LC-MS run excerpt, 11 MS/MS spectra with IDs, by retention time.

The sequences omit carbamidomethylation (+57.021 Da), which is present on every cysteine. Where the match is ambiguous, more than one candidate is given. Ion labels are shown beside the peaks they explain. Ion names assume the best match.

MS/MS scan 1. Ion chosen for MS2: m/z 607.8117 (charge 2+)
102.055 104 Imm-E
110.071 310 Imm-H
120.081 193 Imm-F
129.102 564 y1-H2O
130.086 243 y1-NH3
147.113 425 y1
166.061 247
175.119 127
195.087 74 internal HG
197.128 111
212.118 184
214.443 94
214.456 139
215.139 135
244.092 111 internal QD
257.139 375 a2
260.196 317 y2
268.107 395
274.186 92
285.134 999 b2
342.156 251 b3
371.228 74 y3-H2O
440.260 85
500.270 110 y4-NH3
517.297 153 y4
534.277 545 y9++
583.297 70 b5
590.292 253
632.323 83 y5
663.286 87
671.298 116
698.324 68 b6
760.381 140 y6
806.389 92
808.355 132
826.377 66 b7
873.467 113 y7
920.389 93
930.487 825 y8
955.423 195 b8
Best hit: FHGIQDQEIK
Estimated confidence: highly likely
Alternatives: FHGLQDQEIK [less likely]
These differ only by I and L, which have the same mass.
Elemental formula: C54H83N15O17; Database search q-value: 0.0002

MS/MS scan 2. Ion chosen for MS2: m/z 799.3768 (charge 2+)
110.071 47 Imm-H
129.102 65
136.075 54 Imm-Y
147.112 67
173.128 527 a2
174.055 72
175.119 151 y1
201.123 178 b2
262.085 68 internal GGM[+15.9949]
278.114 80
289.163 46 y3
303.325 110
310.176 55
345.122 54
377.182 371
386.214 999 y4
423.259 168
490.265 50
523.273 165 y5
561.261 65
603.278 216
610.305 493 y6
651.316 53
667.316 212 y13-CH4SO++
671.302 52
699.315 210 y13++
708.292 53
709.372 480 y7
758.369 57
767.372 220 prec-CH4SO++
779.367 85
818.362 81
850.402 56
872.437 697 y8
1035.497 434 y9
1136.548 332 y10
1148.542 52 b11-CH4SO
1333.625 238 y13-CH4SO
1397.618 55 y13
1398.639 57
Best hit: SIGGM[+15.9949]TYYVSHPGGR
Estimated confidence: almost certain
Elemental formula: C69H104N20O22S; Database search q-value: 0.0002

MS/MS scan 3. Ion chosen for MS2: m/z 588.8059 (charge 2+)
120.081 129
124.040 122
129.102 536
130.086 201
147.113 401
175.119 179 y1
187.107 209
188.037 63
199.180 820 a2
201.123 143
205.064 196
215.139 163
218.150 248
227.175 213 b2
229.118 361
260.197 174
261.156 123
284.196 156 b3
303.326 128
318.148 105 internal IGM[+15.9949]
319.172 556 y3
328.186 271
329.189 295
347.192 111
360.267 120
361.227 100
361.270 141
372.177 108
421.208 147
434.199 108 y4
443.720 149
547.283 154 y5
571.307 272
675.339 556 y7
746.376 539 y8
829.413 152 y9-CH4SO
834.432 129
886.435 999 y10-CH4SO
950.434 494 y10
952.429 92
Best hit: IIGM[+15.9949]AGALDGSR
Estimated confidence: almost certain
Elemental formula: C48H85N15O17S; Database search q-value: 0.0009

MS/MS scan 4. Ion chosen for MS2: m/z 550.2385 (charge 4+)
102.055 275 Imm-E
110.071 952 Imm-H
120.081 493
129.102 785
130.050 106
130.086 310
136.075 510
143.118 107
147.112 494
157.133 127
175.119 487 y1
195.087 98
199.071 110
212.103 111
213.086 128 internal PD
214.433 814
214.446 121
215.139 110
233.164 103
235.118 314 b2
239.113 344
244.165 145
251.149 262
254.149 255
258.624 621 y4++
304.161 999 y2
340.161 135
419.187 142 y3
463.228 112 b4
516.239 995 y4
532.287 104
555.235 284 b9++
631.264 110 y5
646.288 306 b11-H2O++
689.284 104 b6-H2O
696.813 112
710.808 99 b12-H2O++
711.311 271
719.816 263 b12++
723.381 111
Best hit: HPDIEDMRDISEEDPDER
Estimated confidence: almost certain
Elemental formula: C88H136N26O38S; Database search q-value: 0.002

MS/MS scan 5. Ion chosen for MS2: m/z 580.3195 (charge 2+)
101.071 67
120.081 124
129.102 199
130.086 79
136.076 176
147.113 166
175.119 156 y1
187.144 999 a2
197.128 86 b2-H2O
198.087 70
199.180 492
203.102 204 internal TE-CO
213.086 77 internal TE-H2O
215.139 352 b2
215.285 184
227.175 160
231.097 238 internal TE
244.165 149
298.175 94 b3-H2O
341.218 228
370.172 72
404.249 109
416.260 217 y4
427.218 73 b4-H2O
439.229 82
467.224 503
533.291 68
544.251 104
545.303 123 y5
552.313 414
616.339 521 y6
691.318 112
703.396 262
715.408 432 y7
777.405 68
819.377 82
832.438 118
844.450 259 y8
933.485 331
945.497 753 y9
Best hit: TLTEVAEAGLR
Estimated confidence: almost certain
Elemental formula: C49H86N14O18; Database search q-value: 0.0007

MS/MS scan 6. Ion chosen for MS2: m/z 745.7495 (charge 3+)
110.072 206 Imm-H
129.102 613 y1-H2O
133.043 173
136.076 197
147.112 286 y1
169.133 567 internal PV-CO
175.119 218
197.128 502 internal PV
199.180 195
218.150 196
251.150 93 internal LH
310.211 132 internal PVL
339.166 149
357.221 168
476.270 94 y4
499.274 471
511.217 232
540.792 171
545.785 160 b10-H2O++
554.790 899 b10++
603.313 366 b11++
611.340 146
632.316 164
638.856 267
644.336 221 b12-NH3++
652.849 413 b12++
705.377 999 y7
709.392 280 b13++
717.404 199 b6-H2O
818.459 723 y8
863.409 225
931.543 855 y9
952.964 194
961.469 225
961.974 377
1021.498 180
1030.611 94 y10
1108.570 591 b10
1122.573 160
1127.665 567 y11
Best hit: KVQELHTSGQPVLIGTASIEK
Estimated confidence: highly likely
Elemental formula: C98H167N27O32; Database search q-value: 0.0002

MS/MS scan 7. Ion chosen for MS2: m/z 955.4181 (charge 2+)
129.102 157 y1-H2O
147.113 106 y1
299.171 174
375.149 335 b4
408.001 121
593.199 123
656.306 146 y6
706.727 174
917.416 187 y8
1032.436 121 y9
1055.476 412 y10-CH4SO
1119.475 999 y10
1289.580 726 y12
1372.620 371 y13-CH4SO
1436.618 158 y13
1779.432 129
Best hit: STGEVM[+15.9949]GISDNFGM[+15.9949]SFAK
Estimated confidence: highly likely
Elemental formula: C80H124N20O30S2; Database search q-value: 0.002

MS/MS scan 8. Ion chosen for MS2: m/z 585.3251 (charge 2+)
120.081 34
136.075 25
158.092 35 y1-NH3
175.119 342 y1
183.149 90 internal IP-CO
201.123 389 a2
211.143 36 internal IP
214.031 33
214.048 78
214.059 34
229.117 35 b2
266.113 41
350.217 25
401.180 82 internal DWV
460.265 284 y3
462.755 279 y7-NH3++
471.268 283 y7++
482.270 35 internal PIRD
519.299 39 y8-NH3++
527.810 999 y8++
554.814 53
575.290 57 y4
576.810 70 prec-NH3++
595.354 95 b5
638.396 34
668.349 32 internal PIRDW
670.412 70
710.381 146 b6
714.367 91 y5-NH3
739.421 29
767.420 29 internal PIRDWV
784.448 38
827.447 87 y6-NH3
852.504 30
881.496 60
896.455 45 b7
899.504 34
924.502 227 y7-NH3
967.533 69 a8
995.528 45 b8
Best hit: DIPIRDWVR
Estimated confidence: almost certain
Elemental formula: C53H84N16O14; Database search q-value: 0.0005

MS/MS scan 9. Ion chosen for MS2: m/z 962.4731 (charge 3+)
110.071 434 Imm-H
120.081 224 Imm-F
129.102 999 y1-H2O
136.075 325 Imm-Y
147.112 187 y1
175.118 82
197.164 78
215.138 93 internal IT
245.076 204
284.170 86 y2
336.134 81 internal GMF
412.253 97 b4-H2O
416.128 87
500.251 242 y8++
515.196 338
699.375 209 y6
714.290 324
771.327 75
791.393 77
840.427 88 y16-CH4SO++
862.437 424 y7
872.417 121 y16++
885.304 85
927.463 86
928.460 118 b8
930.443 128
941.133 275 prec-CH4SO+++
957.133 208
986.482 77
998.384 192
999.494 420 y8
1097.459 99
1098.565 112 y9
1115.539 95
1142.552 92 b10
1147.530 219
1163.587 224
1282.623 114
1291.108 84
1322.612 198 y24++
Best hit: KITSYGMFVDVGGM[+15.9949]DGLVHYSQISHK
Estimated confidence: highly likely
Elemental formula: C128H197N33O39S2; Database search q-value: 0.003

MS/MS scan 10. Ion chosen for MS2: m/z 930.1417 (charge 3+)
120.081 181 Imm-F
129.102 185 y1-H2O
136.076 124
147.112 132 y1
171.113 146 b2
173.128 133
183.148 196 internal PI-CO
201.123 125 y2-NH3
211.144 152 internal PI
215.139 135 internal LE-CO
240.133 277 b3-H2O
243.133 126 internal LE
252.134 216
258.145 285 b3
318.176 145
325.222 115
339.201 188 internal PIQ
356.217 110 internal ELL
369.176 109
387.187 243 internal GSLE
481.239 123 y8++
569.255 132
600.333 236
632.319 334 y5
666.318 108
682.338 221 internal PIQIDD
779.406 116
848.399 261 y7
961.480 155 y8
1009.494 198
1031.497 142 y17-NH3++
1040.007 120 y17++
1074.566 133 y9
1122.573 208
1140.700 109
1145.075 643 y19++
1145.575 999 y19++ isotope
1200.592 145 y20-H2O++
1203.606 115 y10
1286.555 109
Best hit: IGSLEPIQIDDEFKELLSEPWMAK
Estimated confidence: highly likely
Elemental formula: C127H198N28O40S; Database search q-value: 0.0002

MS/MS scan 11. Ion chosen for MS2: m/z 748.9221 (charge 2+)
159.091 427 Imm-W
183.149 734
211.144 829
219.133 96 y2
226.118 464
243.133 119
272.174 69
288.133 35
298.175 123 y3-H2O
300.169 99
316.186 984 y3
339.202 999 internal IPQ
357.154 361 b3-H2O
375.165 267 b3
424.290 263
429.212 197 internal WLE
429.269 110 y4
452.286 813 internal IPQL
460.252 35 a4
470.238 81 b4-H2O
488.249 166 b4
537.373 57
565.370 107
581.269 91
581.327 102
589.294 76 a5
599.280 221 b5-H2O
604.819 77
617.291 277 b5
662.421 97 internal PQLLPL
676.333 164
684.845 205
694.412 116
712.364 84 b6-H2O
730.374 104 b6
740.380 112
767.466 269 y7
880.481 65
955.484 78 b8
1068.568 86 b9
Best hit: STWLEIPQLLPLS
Estimated confidence: almost certain
Elemental formula: C71H113N15O20; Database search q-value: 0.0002

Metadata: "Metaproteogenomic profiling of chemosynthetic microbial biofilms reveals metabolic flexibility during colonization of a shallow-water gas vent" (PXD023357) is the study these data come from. The sample: organism: microbial mat metagenome (Epsilon- and Gammaproteobacteria); material: filamentous microbial biofilm; setting: shallow-water marine gas vent, about 3 m depth; extract: total protein, Laemmli buffer and urea, in-gel trypsin digest; method: label-free nanoLC-MS/MS, C18, Q Exactive HF, data-dependent acquisition. Digested with trypsin.